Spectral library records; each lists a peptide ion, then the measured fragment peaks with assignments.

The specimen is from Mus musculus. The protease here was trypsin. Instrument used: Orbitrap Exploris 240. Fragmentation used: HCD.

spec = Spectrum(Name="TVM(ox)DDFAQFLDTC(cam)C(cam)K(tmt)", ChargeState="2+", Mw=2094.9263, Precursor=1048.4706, mz_array=[120.081, 138.055, 173.128, 201.123, 230.170, 247.111, 263.069, 314.098, 347.171, 348.159, 360.086, 362.138, 376.276, 378.096, 378.126, 449.167, 477.165, 497.170, 525.165, 532.206, 536.306, 560.203, 578.214, 596.202, 608.202, 643.273, 696.337, 707.270, 778.307, 797.384, 894.400, 912.412, 1025.496, 1172.565, 1282.613, 1283.598, 1300.623, 1336.626, 1371.659, 1518.727], intensity_array=[0.175, 0.071, 0.350, 0.221, 0.491, 0.076, 0.417, 0.141, 0.070, 0.113, 0.082, 0.086, 0.318, 0.803, 0.076, 0.067, 0.108, 0.135, 0.194, 0.121, 0.389, 0.128, 0.142, 0.118, 0.076, 0.069, 0.482, 0.095, 0.073, 0.992, 0.070, 1.000, 0.786, 0.923, 0.123, 0.308, 0.367, 0.064, 0.420, 0.090], ann=["F immonium", "", "a2", "b2", "whole tag", "VM(ox) internal", "M(ox)D internal", "", "FAQ internal", "b3", "", "VM(ox)D internal", "y1", "M(ox)DD internal", "", "DDFA internal", "VM(ox)DD internal", "", "M(ox)DDF internal", "", "y2", "b5-H2O", "b5", "", "", "", "y3", "b6-H2O", "b7-H2O", "y4", "y5-H2O", "y5", "y6", "y7", "y8-H2O", "y8-NH3", "y8", "", "y9", "y10"])
Probability correct: 0.99

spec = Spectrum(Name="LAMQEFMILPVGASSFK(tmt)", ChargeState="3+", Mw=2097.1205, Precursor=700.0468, mz_array=[120.081, 157.133, 169.133, 185.128, 197.128, 211.144, 230.170, 254.150, 258.108, 260.106, 277.118, 279.116, 297.191, 325.187, 376.275, 389.149, 405.176, 408.158, 460.185, 511.297, 515.302, 519.190, 523.344, 536.217, 573.269, 586.340, 610.375, 632.274, 679.398, 697.407, 720.337, 738.293, 768.444, 791.381, 807.455, 825.466, 851.377, 924.534, 964.462, 1021.588], intensity_array=[0.333, 0.079, 0.772, 0.109, 0.267, 0.074, 0.291, 0.444, 0.095, 0.126, 0.069, 0.065, 0.077, 0.141, 0.686, 0.092, 0.090, 0.087, 0.067, 0.094, 0.207, 0.069, 0.729, 0.093, 0.084, 0.239, 0.612, 0.070, 0.065, 0.662, 0.193, 0.079, 0.215, 0.066, 0.098, 1.000, 0.251, 0.206, 0.192, 0.334], ann=["F immonium", "a2", "PV-CO internal", "b2", "PV internal", "LP internal", "whole tag", "PVG internal", "QE internal", "MQ internal", "EF internal", "FM internal", "", "PVGA internal", "y1", "MQE internal", "QEF internal", "EFM internal", "AMQE internal", "y8 2+", "", "", "y2", "MQEF internal", "b5", "", "y3", "", "y4-H2O", "y4", "b6", "", "y5", "", "y6-H2O", "y6", "b7", "y7", "b8", "y8"])
Probability correct: 0.99